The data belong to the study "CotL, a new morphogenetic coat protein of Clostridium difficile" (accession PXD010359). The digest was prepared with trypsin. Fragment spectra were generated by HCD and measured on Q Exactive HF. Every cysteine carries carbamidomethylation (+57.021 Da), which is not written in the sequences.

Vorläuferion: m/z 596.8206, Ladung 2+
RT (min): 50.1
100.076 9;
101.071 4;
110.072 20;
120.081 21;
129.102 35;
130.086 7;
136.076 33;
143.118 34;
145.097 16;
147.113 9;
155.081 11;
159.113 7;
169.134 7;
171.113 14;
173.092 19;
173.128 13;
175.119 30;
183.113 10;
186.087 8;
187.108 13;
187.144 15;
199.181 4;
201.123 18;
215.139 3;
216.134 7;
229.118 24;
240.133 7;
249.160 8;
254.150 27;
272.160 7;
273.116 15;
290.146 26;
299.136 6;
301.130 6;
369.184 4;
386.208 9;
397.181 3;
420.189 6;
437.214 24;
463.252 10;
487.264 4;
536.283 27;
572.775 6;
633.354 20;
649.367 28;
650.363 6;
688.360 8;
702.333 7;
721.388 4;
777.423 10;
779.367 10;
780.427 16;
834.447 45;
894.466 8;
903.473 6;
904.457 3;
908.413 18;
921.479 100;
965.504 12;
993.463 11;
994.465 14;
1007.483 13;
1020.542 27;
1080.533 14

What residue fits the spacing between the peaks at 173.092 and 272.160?
The gap is 99.068, which matches valine (V), residue mass 99.068.

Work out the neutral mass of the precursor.
A neutral mass of 1191.627 Da follows from (m/z − 1.00728) × 2.

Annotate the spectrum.
175.119: y1, 290.146: y2, 437.214: y3, 536.283: y4, 649.367: y5, 777.423: y6, 834.447: y7, 921.479: y8, 1020.542: y9, 173.092: b2, 272.160: b3, 273.116: y2-NH3, 420.189: y3-NH3, 903.473: y8-H2O, 904.457: y8-NH3, 155.081: b2-H2O, 254.150: b3-H2O, 145.097: a2, 159.113: int. VS-CO, 173.128: int. TV-CO, 183.113: int. TV-H2O, 186.087: int. GQ, 187.108: int. VS, 201.123: int. TV, 101.071: imm. Q, 120.081: imm. F

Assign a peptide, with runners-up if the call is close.
ATVSGQIVFDR
Probability correct: 0.99

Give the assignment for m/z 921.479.
m/z 921.479 is assigned as y8, that is, the last 8 residues (SGQIVFDR), charge 1+.

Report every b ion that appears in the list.
b2 and b3.